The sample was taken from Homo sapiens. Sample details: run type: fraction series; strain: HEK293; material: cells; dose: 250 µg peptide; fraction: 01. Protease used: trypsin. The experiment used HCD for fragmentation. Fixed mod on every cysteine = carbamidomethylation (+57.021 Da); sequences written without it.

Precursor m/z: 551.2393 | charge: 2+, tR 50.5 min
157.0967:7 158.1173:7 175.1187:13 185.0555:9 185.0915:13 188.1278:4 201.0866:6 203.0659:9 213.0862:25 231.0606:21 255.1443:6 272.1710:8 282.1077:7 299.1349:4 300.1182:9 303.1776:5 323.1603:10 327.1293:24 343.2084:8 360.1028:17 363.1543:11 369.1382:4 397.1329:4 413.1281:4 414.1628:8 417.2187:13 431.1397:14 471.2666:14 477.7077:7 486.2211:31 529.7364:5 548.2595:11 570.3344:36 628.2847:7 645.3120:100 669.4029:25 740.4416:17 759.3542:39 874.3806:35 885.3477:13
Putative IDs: {"[+43.0058]-SPDNPMNQR": "99%"}
Mods: carbamylation on the N-terminus
Elemental formula: C42H68N16O17S
Calculated mass: 1100.4669 Da
Explained intensity: 55%
Bond coverage: 8 of 8
Protein: Coiled-coil domain-containing protein 124 (CCDC124, Q96CT7)
Location: 207-215
Observed mass: 1100.464 Da
What each peak is: 645.3120 y5 | 759.3542 y6 | 874.3806 y7 | 486.2211 y8++ | 213.0862 internal PD | 327.1293 internal PDN | 175.1187 y1 | 417.2187 y3 | 185.0915 internal PD-CO | 548.2595 y4 | 323.1603 y5++ | 628.2847 y5-NH3 | 477.7077 y8-NH3++ | 303.1776 y2
Likely also present: DDEAVVQAPR [z=2] - 231.0606 b2 | 272.1710 y2 | 343.2084 y3 | 360.1028 b3 | 431.1397 b4 | 471.2666 y4 | 570.3344 y5 | 669.4029 y6 | 740.4416 y7